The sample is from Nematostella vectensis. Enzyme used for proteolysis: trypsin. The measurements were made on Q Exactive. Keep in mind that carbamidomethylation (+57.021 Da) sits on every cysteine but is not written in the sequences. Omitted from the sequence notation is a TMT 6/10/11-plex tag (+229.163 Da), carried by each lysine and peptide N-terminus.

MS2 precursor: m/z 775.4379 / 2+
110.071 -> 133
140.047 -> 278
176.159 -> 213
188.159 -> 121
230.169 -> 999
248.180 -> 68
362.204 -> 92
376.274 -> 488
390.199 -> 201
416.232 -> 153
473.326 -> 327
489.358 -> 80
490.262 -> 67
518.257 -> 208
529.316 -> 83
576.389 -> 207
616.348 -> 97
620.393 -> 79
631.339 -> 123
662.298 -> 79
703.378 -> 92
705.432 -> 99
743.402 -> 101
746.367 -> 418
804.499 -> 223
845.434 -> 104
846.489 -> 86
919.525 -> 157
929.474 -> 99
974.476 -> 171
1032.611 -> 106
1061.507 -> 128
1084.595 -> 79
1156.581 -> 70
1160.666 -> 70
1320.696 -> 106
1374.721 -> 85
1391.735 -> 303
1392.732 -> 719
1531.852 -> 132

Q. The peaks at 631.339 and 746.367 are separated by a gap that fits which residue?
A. Between the peaks lies a gap of 115.028, matching aspartate (D), for which the residue mass is 115.027.

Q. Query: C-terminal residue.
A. Lysine, symbol K.

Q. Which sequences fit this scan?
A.
* CQIDVESIK	99%

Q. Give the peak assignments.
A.
| m/z | ion |
|---|---|
| 230.169 | tag ion |
| 362.204 | a(1) |
| 376.274 | y(1) |
| 390.199 | b(1) |
| 489.358 | y(2) |
| 490.262 | a(2) |
| 518.257 | b(2) |
| 576.389 | y(3) |
| 631.339 | b(3) |
| 705.432 | y(4) |
| 746.367 | b(4) |
| 804.499 | y(5) |
| 845.434 | b(5) |
| 919.525 | y(6) |
| 974.476 | b(6) |
| 1032.611 | y(7) |
| 1061.507 | b(7) |
| 1156.581 | b(8)-H2O |
| 1160.666 | y(8) |

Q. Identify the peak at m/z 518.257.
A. mz=518.257; ion=b(2); description=the first 2 residues (CQ), charge 1+

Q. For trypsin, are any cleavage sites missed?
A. Zero.